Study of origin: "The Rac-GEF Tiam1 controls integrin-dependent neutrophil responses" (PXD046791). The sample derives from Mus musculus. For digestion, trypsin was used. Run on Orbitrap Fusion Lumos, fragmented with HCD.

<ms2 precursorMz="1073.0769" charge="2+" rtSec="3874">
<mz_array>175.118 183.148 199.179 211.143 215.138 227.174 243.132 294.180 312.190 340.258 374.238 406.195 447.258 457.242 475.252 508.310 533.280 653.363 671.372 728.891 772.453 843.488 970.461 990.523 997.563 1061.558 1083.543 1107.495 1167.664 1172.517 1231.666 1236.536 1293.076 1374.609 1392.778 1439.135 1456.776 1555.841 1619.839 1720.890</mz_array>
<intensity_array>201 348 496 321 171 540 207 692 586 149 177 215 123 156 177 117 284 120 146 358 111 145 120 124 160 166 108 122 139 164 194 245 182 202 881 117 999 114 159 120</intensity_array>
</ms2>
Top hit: LTPITYPQGLAM(+15.99)AK(+27.99)EIGAVK
Chance of being right: 85%
Modified residues: oxidation on M12 and formylation on K14
Error: -7.4 ppm
Matched intensity: 65%
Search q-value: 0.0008
Protein match: Ras-related C3 botulinum toxin substrate 1 (Rac1, P63001)
Position in protein: 134-153
Neutral mass: 2144.139 Da
Residues whose order the peaks leave open: L1-T2, P7-Q8, G9-L10, K14-I16, G17-K20
Peak annotations:
- 374.24: y4
- 772.45: y7
- 843.49: y8
- 990.52: y9
- 1061.56: y10
- 1231.67: y12
- 1456.78: y14
- 728.89: y14^2
- 1619.84: y15
- 1720.89: y16
- 215.14: b2
- 312.19: b3
- 997.56: y10-64
- 1167.66: y12-64
- 1392.78: y14-64
- 1555.84: y15-64
- 294.18: b3-18
- 508.31: b5-18
- 671.37: b6-18
- 183.15: internal-PI-28
- 211.14: internal-PI
- 243.13: internal-EI
- 475.25: internal-PITY